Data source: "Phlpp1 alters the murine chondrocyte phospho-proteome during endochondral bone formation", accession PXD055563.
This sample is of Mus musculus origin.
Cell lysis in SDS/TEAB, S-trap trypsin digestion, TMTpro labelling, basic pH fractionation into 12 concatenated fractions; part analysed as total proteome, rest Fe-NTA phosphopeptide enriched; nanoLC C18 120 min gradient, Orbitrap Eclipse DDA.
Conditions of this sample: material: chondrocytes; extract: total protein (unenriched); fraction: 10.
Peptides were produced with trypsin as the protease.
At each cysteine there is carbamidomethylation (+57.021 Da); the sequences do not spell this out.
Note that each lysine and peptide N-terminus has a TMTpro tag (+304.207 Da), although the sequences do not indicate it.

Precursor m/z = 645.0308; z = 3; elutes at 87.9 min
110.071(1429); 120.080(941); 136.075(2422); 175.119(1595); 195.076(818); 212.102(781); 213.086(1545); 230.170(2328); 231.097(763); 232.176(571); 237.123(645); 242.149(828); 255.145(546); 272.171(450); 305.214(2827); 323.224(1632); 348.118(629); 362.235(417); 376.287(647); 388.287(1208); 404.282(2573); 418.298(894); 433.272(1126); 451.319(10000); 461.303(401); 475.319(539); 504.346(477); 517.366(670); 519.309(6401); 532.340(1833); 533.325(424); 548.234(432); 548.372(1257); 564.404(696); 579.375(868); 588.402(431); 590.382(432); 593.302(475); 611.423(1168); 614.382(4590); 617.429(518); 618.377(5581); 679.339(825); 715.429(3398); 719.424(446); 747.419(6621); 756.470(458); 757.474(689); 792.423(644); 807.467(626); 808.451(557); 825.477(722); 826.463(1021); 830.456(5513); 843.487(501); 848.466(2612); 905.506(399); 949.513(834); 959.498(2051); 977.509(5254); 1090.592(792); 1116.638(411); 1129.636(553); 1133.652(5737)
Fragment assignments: 451.319 y1 +K, 614.382 y2 +Y, 715.429 y3 +T, 843.487 y4 +Q, 404.282 b1 +V, 519.309 b2 +D, 618.377 b3 +V, 747.419 b4 +E, 848.466 b5 +T, 977.509 b6 +E, 1090.592 b7 +L, 825.477 y4-H2O, 826.463 y4-NH3, 830.456 b5-H2O, 959.498 b6-H2O, 376.287 a1, 590.382 a3, 719.424 a4, 949.513 a6, 213.086 int ET-H2O, 231.097 int ET, 242.149 int LQ, 136.075 imm(Y), 305.214 tag ion
Proposed sequence: VDVETELQTYK
Match confidence: 0.99
Alternative assignments: none in contention
PTMs: only the fixed ones
Formula: C74[13C]14H143N15[15N]4O28
Theoretical neutral mass: 1932.0701 Da
Bonds covered: 10 of 10
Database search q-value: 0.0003
Organism: Mus musculus